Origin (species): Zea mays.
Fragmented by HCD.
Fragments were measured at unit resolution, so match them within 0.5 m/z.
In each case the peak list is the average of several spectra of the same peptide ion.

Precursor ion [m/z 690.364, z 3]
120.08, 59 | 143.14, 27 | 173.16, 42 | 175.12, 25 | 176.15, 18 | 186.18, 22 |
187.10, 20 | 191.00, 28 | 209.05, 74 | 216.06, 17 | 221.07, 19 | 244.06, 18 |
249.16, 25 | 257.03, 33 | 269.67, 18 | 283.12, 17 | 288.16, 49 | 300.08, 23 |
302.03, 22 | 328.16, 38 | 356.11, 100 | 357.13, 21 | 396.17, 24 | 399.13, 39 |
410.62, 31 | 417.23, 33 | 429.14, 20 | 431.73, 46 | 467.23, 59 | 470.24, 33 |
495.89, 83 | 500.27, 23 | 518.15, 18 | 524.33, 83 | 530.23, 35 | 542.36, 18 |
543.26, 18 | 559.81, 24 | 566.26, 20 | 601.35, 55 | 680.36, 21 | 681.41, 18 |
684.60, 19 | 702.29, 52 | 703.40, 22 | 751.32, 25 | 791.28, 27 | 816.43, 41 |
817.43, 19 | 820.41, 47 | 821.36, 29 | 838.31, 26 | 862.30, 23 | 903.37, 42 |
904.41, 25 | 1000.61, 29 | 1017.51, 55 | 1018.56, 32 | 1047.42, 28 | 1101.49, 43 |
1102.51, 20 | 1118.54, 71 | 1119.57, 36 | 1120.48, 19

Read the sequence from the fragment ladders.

At charge 3+, a precursor m/z of 690.364 gives a neutral mass of 2068.070 Da.

From a start of water plus a proton (19.018), the y ions read from the C-terminal end:
y1 175.12: +156.10 = R
y2 288.16: +113.04 = L/I
y3 417.23: +129.07 = E
y4 530.23: +113.00 = L/I
y5 601.35: +71.12 = A
y6 702.29: +100.94 = T
y7 816.43: +114.14 = N
y8 903.37: +86.94 = S
y9 1017.51: +114.14 = N
y10 1118.54: +101.03 = T
MH+ - last y ion: 950.54 = an unresolved gap

Reading from the N-terminal end, the b series starts at a proton (1.007):
b2 209.05: +208.04 = a gap consistent with A + H
b3 356.11: +147.06 = F
b5 566.26: +210.15 = a gap consistent with L/I + P
b6 680.36: +114.10 = N
b7 751.32: +70.96 = A
b8 838.31: +86.99 = S

Across the two ladders, b 838.31 to the complement of y 1118.54: 113.23 = L/I

Together the steps give [208.04 Da]F[210.15 Da]NASLTNSNTALELR, with each open stretch written as its mass. Read L as L or I.

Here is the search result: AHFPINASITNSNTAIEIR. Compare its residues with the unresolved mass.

208.04 Da is AH, whose residues add up to 208.096.
210.15 Da is PI, whose residues add up to 210.137.
Its calculated mass is 2068.070 Da, and the precursor gives 2068.070.

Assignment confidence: 99%
Explained peaks: b_3 (356.11) | b_2 (209.05) | y_10 (1118.54) | immonium F (120.08) | b_9-H2O++ (467.23) | y_9 (1017.51) | y_5 (601.35) | y_6 (702.29) | y_2 (288.16) | b_8-H2O (820.41) | y_8 (903.37) | y_7 (816.43) | a_3 (328.16) | y_10 isotope (1119.57) | y_4 (530.23) | y_3 (417.23) | y_9 isotope (1018.56) | b_2-H2O (191.00) | b_8 (838.31) | y_8 isotope (904.41) | y_1 (175.12) | b_7 (751.32) | y_10++ (559.81) | y_9-H2O++ (500.27) | y_6 isotope (703.40) | b_6 (680.36) | b_3 isotope (357.13) | b_5 (566.26) | y_7 isotope (817.43)